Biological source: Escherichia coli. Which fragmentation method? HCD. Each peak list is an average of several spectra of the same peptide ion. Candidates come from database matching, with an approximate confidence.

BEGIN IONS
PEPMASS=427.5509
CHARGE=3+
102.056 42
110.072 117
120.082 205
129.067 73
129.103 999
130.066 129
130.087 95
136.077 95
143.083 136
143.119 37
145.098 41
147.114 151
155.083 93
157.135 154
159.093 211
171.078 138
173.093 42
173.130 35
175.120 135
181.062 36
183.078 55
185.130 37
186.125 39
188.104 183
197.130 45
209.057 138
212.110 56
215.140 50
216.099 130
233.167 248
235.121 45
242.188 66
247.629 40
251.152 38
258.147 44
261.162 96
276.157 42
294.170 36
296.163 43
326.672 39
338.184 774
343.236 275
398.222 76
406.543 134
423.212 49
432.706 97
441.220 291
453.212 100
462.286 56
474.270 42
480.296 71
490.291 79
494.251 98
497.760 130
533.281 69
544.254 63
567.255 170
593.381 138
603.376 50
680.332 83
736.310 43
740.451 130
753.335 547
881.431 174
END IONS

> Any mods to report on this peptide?
No, there is none to report.

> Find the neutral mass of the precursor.
(m/z − 1.00728) × 3 = 1279.631 Da.

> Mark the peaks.
m/z 175.12: y(1)
m/z 338.18: y(2)
m/z 453.21: y(3)
m/z 567.26: y(4)
m/z 753.34: y(5)
m/z 881.43: y(6)
m/z 441.22: y(6)^2
m/z 497.76: y(7)^2
m/z 533.28: y(8)^2
m/z 216.10: b(2)
m/z 736.31: y(5)-NH3
m/z 432.71: y(6)-NH3^2
m/z 188.10: a(2)
m/z 544.25: int KWND
m/z 136.08: immonium Y
m/z 159.09: immonium W

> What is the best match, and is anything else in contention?
1. NTAIKWNDYR (0.99)

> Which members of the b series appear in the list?
b2.

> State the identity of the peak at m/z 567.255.
m/z 567.255 represents y(4), namely the last 4 residues (NDYR), charge 1+.

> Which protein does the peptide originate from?
Large ribosomal subunit assembly factor BipA (bipA, P0DTT0), residues 60 to 69.